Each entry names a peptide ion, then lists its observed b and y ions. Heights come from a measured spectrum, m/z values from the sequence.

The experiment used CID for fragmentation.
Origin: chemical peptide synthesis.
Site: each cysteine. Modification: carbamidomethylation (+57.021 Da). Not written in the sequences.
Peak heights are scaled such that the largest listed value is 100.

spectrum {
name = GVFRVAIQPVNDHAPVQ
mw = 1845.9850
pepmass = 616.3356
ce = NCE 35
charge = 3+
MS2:
[343.1976 1] <y3>
[372.2318 3] <b7^2>
[436.2610 15] <b8^2>
[484.7874 3] <b9^2>
[488.7460 17] <y9^2>
[534.3217 5] <b10^2>
[552.7753 3] <y10^2>
[559.3351 1] <b5>
[591.3431 2] <b11^2>
[630.3722 3] <b6>
[666.3206 1] <y6>
[743.4563 6] <b7>
[752.9046 5] <b14^2>
[780.3635 5] <y7>
[801.4310 1] <b15^2>
[845.9548 2] <y15^2>
[850.9652 100] <b16^2>
[871.5148 11] <b8>
[976.4847 13] <y9>
}

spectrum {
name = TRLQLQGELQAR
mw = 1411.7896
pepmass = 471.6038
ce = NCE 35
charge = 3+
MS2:
[175.1190 5] <y1>
[187.6110 3] <y3^2>
[244.1530 6] <y4^2>
[246.1561 12] <y2>
[250.1530 3] <b4^2>
[258.1561 5] <b2>
[306.6950 23] <b5^2>
[308.6743 4] <y5^2>
[337.1850 12] <y6^2>
[371.2401 93] <b3>
[374.2146 36] <y3>
[399.2350 14] <b7^2>
[401.2143 18] <y7^2>
[457.7563 11] <y8^2>
[463.7563 46] <b8^2>
[487.2987 49] <y4>
[499.2987 26] <b4>
[520.2984 33] <b9^2>
[521.7856 3] <y9^2>
[578.3276 6] <y10^2>
[584.3276 9] <b10^2>
[612.3828 19] <b5>
[616.3413 16] <y5>
[619.8462 7] <b11^2>
[656.3782 4] <y11^2>
[673.3628 100] <y6>
[740.4413 16] <b6>
[797.4628 4] <b7>
[801.4213 9] <y7>
[926.5054 4] <b8>
}

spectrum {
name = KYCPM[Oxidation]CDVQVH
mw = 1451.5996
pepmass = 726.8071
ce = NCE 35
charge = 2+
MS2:
[255.1452 15] <y2>
[292.1656 6] <b2>
[383.2037 6] <y3>
[452.1962 27] <b3>
[452.6862 6] <y7^2>
[482.2722 33] <y4>
[501.2126 24] <y8^2>
[535.7088 6] <b8^2>
[549.2490 9] <b4>
[581.2279 27] <y9^2>
[597.2991 9] <y5>
[599.7381 9] <b9^2>
[649.2723 15] <b10^2>
[662.7596 18] <y10^2>
[696.2844 12] <b5>
[757.3298 12] <y6>
[856.3150 3] <b6>
[904.3652 3] <y7>
[971.3420 45] <b7>
[1001.4179 91] <y8>
[1070.4104 24] <b8>
[1161.4486 21] <y9>
[1198.4690 36] <b9>
[1297.5374 100] <b10>
[1324.5118 12] <y10>
}

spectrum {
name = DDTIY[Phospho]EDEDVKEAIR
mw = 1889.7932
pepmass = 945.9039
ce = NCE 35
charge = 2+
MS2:
[288.2030 5] <y2>
[332.1089 8] <b3>
[359.2401 27] <y3>
[445.1929 6] <b4>
[480.2614 2] <y8^2>
[488.2827 37] <y4>
[602.2962 6] <y10^2>
[616.3777 59] <y5>
[688.2225 18] <b5>
[702.2662 6] <b11^2>
[715.4461 94] <y6>
[723.8110 34] <y11^2>
[766.7874 2] <b12^2>
[780.3531 56] <y12^2>
[802.3060 7] <b13^2>
[817.2651 11] <b6>
[830.4730 100] <y7>
[858.8480 2] <b14^2>
[888.3904 97] <y14^2>
[932.2921 21] <b7>
[959.5156 40] <y8>
[1061.3347 12] <b8>
[1074.5426 45] <y9>
[1176.3617 29] <b9>
[1203.5852 56] <y10>
[1275.4301 19] <b10>
[1403.5250 1] <b11>
[1446.6149 63] <y11>
[1532.5676 5] <b12>
[1559.6989 3] <y12>
[1603.6047 6] <b13>
[1716.6888 12] <b14>
}